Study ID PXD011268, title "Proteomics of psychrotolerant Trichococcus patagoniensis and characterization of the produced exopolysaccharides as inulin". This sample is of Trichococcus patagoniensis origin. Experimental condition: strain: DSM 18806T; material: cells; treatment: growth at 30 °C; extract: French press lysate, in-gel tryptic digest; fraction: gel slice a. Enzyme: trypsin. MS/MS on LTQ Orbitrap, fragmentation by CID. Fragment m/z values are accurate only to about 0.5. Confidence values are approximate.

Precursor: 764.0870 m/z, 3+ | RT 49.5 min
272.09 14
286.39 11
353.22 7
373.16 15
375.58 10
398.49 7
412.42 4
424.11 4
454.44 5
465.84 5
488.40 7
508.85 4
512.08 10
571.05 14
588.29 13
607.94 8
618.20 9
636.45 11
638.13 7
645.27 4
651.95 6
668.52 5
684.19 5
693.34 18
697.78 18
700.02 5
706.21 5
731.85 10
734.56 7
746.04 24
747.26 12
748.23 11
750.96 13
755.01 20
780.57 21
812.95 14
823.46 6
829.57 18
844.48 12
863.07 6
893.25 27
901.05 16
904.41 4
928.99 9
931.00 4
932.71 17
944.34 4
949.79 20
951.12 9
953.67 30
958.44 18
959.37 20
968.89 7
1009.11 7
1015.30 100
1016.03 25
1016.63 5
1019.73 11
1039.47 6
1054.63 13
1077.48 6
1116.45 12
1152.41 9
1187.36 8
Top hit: FINS[+27.9949]LQEAATATDLALKVTQK
Posterior probability: 0.85
Alternatives: anything else, probability 0.15
Modifications: formylation on S4
Molecular formula: C101H168N26O34
Calculated mass: 2289.2216 Da
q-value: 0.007
From protein: Aconitate hydratase (C8U37_101223, A0A2T5IRD3)
Residues: 255-275
Fragment ions: 373.16 (y10+++), 588.29 (b11++), 645.27 (y12++), 780.57 (y15++), 844.48 (b16++ or y16++), 901.05 (y17++), 958.44 (b18++ or y18++), 1015.30 (y19++ or y9)